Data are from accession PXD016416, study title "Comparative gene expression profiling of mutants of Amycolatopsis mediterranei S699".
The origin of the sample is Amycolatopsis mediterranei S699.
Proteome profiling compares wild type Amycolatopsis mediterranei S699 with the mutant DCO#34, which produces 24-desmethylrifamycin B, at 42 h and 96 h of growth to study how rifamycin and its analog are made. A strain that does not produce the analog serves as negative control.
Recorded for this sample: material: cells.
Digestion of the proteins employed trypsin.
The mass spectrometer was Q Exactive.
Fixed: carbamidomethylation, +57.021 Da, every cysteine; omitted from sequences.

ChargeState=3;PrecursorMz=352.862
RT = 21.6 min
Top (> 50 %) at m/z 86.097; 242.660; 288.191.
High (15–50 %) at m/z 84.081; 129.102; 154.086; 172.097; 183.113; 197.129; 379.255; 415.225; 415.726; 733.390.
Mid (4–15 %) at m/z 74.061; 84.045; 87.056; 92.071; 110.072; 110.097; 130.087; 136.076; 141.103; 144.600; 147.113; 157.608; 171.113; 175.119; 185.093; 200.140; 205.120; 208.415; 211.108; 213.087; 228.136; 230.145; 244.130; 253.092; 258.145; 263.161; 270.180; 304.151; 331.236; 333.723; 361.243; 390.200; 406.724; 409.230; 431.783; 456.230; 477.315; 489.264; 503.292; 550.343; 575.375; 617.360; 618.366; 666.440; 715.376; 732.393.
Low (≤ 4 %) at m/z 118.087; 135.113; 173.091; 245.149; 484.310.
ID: LNPDKVNEK [0.99]
Modifications: none
Calculated monoisotopic mass: 1055.5611 Da
Share of listed intensity explained: 33%
Bond coverage: 6 of 8
Protein's organism: Amycolatopsis mediterranei
Stretches of unproven order: L1-N2, N7-E8
Fragment assignments: y1 +K at 147.113 | y1++ at 74.061 | y3 +NE at 390.200 | y4 +V at 489.264 | y5 +K at 617.360 | y6 +D at 732.393 | y7++ +P at 415.225 | b2 +LN at 228.136 | y1-H2O at 129.102 | y1-NH3 at 130.087 | y2-H2O at 258.145 | b2-NH3 at 211.108 | a2 at 200.140 | imm E-H2O at 84.045 | imm K-NH3 at 84.081 | imm L/I at 86.097 | imm N at 87.056